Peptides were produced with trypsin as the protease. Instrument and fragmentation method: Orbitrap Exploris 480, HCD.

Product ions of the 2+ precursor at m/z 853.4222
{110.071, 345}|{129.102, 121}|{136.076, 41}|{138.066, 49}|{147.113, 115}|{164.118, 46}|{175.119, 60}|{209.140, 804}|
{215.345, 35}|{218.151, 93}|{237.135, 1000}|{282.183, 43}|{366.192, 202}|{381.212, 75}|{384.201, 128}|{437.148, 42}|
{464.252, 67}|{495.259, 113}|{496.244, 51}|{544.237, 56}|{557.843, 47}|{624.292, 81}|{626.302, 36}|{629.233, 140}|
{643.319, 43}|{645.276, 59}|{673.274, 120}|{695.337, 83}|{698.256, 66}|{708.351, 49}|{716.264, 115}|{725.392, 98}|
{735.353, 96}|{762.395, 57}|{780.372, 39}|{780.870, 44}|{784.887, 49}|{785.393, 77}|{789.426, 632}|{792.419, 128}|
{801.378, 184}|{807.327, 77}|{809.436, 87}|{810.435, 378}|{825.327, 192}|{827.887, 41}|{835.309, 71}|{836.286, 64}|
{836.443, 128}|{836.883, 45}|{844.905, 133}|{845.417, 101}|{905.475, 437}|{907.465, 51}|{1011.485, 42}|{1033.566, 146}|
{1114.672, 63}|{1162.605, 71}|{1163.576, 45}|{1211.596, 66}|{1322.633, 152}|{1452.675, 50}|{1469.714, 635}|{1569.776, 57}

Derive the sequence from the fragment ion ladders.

Given a precursor m/z of 853.4222 and a charge of 2+, the neutral mass equals 1704.830 Da.

From the C-terminus, the y series, with water plus one proton (19.018) as its origin:
y1 147.113: +128.095 = K
y2 218.151: +71.038 = A
y3 381.212: +163.061 = Y
y4 495.259: +114.047 = N
y5 624.292: +129.033 = E
y6 695.337: +71.045 = A
y8 905.475: +210.138 = a gap, perhaps L/I + P
y9 1033.566: +128.091 = K
y10 1162.605: +129.039 = E
y11 1322.633: +160.028 = C(+57.02)
y12 1469.714: +147.081 = F
The last y ion falls 236.12 short of MH+, which corresponds to a gap, perhaps H + V

Stepping through the b ions from the N-terminus, beginning from a proton (1.007):
b2 237.135: +236.128 = a gap, perhaps H + V
b3 384.201: +147.066 = F
b4 544.237: +160.036 = C(+57.02)
b5 673.274: +129.037 = E
b6 801.378: +128.104 = K
b? 1211.596: +410.218 = an unread stretch

That gives {236.128}FC[Carbamidomethyl]EK{210.138}AENYAK; these steps do not settle the rest.

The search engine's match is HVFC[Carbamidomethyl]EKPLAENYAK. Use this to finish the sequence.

- HV: calculated 236.127, observed 236.128
- PL: calculated 210.137, observed 210.138
The peptide's calculated mass is 1704.829 Da.

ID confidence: firm, 99%
Matched peaks: b2 = 237.14, a2 = 209.14, y12 = 1469.71, y8 = 905.48, imm(H) = 110.07, b3-H2O = 366.19, b6 = 801.38, y11 = 1322.63, y9 = 1033.57, prec-NH3 2+ = 844.91, b3 = 384.20, y1-H2O = 129.10, b5 = 673.27, y1 = 147.11, y4 = 495.26, y12 2+ = 735.35, y2 = 218.15, y6 = 695.34, y5 = 624.29, y13 2+ 13C = 785.39, y3 = 381.21, y10 = 1162.61, b10 = 1211.60, b4 = 544.24, y12-NH3 = 1452.68, y13 2+ = 784.89, b13 2+ 13C = 780.87, internal-PLA = 282.18, internal-FC[Carbamidomethyl]E = 437.15, imm(Y) = 136.08, b13 2+ = 780.37